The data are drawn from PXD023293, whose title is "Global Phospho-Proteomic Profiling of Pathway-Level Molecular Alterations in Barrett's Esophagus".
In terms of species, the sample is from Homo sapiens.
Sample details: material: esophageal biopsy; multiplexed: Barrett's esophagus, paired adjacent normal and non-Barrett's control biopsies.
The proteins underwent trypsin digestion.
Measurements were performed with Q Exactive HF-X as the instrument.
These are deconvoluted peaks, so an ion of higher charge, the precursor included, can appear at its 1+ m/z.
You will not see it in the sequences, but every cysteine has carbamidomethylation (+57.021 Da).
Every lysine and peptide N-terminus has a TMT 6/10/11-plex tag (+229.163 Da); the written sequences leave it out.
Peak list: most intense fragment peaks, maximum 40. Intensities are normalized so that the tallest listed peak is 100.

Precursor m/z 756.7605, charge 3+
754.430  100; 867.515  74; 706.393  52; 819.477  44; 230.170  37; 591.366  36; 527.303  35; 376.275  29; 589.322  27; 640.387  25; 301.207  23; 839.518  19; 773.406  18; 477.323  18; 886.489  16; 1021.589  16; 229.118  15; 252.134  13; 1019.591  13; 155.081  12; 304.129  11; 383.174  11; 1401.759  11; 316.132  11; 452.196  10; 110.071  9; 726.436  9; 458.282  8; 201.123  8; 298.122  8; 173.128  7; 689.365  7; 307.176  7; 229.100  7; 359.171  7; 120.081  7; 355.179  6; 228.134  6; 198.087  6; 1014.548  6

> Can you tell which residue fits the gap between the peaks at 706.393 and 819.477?
The observed gap, 113.084, agrees with the residue mass of leucine or isoleucine (L/I), 113.084.

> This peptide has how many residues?
Peptide length = 17 residues.

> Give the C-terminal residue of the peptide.
K, that is, lysine.

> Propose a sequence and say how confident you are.
1) APEINLPGPMSLIDNTK: 99%

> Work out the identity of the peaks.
{"155.081": "int. PG", "173.128": "int. SL-28", "201.123": "int. SL", "228.134": "int. IN", "229.100": "int. PM", "229.118": "int. ID", "230.170": "intact tag", "252.134": "int. PGP", "298.122": "int. PMS-18", "301.207": "b(1)", "316.132": "int. PMS", "376.275": "y(1)", "383.174": "int. PGPM", "477.323": "y(2)", "527.303": "b(3)", "591.366": "y(3)", "640.387": "b(4)", "689.365": "y(4)-17", "706.393": "y(4)", "726.436": "a(5)", "754.430": "b(5)", "819.477": "y(5)", "839.518": "a(6)", "867.515": "b(6)", "1019.591": "y(7)", "1021.589": "b(8)", "1401.759": "y(11)"}

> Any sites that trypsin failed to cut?
No missed sites.